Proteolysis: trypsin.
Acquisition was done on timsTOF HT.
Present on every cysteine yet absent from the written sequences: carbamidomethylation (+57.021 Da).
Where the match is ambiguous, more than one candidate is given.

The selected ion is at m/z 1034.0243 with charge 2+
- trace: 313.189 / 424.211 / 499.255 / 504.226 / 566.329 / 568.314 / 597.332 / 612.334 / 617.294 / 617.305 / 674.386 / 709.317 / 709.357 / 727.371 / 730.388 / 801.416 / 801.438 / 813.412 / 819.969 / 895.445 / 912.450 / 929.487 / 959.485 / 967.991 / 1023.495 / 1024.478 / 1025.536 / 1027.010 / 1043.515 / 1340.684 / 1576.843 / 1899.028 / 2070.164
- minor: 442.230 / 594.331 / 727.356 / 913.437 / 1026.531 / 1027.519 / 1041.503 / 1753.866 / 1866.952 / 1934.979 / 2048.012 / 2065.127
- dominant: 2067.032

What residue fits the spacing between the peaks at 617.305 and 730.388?
The distance between the peaks is 113.083, which fits the residue mass of leucine or isoleucine (L/I), 113.084.

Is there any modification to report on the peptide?
No, none.

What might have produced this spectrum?
EALQGLDWQPQALLHYAN
Confidence in the match: 0.99
Competing matches: -

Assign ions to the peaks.
internal ALQ (313.19); b4-H2O (424.21); b4 (442.23); b5 (499.26); y4 (504.23); b6-H2O (594.33); b6 (612.33); y5 (617.31); b7-H2O (709.36); b7 (727.36); y6 (730.39); y7 (801.42); y14 2+ (813.41); b8-H2O (895.45); y8-NH3 (912.45); b8 (913.44); y8 (929.49); b17-NH3 2+ (959.49); b17 2+ (967.99); b9-H2O (1023.50); b9-NH3 (1024.48); y9 (1026.53); b9 (1041.50); y11 (1340.68); y15 (1753.87); y16 (1866.95); b17 (1934.98); precursor (2067.03)

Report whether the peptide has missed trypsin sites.
No site was missed.

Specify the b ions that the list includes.
b4, b5, b6, b7, b8, b9 and b17.

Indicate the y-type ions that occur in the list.
y4, y5, y6, y7, y8, y9, y11, y14, y15 and y16.

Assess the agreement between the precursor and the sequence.
The calculated m/z is 1034.0183, so the error is +5.8 ppm.